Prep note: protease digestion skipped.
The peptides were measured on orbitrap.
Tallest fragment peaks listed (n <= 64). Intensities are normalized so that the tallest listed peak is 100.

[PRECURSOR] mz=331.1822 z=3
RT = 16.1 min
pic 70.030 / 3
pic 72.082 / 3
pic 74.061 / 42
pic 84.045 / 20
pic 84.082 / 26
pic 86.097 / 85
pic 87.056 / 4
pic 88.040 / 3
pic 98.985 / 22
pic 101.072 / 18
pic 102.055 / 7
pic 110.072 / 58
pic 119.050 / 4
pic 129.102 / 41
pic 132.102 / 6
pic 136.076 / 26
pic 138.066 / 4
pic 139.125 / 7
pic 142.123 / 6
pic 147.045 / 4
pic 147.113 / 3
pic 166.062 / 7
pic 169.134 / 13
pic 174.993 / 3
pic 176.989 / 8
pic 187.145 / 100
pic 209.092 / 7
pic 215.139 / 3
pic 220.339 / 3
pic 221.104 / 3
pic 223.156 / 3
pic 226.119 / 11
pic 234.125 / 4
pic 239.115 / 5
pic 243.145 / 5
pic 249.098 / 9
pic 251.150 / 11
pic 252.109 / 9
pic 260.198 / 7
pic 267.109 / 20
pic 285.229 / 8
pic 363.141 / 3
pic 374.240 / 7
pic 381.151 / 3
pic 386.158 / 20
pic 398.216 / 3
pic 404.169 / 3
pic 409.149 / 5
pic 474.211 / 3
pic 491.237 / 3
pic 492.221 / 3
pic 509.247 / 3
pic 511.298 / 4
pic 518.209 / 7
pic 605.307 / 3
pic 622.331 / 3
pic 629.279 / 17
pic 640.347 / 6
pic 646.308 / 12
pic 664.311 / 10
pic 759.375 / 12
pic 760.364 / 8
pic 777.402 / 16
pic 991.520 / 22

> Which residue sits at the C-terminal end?
L/I, leucine or isoleucine.

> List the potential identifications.
1. TIHEHNKL	99%

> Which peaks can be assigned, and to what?
132.102 → y(1) +L
260.198 → y(2) +K
374.240 → y(3) +N
511.298 → y(4) +H
640.347 → y(5) +E
777.402 → y(6) +H
215.139 → b(2) +TI
622.331 → y(5)-H2O
74.061 → a(1)
187.145 → a(2)
223.156 → IH-CO internal
239.115 → HE-CO internal
243.145 → NK internal
249.098 → HE-H2O internal
251.150 → IH internal
252.109 → HN internal
267.109 → HE internal
363.141 → EHN-H2O internal
381.151 → EHN internal
386.158 → HEH-H2O internal
404.169 → HEH internal
509.247 → EHNK internal
518.209 → HEHN internal
84.045 → Imm-E-H2O
84.082 → Imm-K-NH3
86.097 → Imm-L/I
87.056 → Imm-N
102.055 → Imm-E
110.072 → Imm-H

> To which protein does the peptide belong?
Integrator complex subunit 13 (INTS13, Q9NVM9), residues 182 to 189.

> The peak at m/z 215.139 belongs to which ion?
The identity of the m/z 215.139 peak is b(2): the first 2 residues (TI), charge 1+.

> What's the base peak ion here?
The peak at m/z 187.145 belongs to a(2), i.e. the first 2 residues (TI), charge 1+, minus CO.

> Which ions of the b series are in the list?
b2.